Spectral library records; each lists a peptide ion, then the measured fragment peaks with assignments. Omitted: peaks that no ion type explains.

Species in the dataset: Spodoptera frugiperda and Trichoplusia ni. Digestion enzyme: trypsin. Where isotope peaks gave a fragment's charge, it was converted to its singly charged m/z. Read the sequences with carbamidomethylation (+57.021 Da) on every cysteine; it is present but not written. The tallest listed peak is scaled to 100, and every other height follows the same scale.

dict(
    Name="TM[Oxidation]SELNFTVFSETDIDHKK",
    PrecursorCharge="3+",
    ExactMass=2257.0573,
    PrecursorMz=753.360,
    peak_list=[(110.072, 31, "immonium H"), (120.081, 100, "immonium F"), (129.102, 24, "y1-H2O"), (130.087, 10, "y1-NH3"), (147.113, 18, "y1"), (185.093, 13, "b2-CH4SO"), (217.081, 18, "int SE"), (228.134, 10, "int LN"), (249.091, 30, "b2"), (266.161, 21, "int HK"), (412.268, 39, "y3"), (527.299, 13, "y4"), (640.378, 12, "y5"), (692.293, 14, "b6"), (856.452, 20, "y7"), (922.401, 24, "b8-H2O"), (967.487, 9, "y8-H2O"), (985.501, 15, "y8"), (1072.529, 25, "y9"), (1201.589, 14, "y10-H2O"), (1219.597, 48, "y10"), (1318.670, 15, "y11")]
)
Chance of being right: 0.99

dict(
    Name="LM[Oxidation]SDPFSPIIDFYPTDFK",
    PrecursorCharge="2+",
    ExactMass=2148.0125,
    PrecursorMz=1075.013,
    peak_list=[(120.081, 22, "immonium F"), (129.102, 26, "y1-H2O"), (130.086, 13, "y1-NH3"), (136.075, 11, "immonium Y"), (147.113, 19, "y1"), (183.149, 18, "int PI-CO"), (197.129, 28, "b2-CH4SO"), (211.144, 17, "int PI"), (217.134, 18, "int PF-CO"), (235.075, 13, "int M[Oxidation]S"), (245.128, 17, "int PF"), (261.126, 50, "b2"), (263.105, 12, "int DF"), (294.182, 30, "y2"), (314.133, 17, "int PTD"), (332.161, 26, "int PFS"), (350.101, 19, "int M[Oxidation]SD"), (439.258, 24, "int PIID"), (445.176, 11, "b4-H2O"), (463.186, 24, "b4"), (607.311, 100, "y5"), (770.374, 31, "y6"), (917.444, 24, "y7"), (1032.467, 22, "y8"), (1355.687, 41, "y11"), (1686.851, 12, "y14")]
)
Chance of being right: 0.99

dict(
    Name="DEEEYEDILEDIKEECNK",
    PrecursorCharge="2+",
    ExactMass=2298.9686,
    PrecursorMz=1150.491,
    peak_list=[(129.102, 30, "y1-H2O"), (136.076, 29, "immonium Y"), (217.082, 42, "a2"), (245.077, 100, "b2"), (261.156, 17, "y2"), (358.161, 24, "int EDI"), (374.120, 69, "b3"), (408.141, 39, "int YED"), (421.186, 22, "y3"), (503.163, 68, "b4"), (550.229, 28, "y4"), (666.225, 20, "b5"), (679.270, 44, "y5"), (807.365, 52, "y6"), (910.294, 16, "b7"), (920.451, 40, "y7"), (1035.478, 30, "y8"), (1164.520, 42, "y9"), (1277.604, 69, "y10"), (1390.695, 17, "y11"), (1634.749, 18, "y13")]
)
Chance of being right: 0.99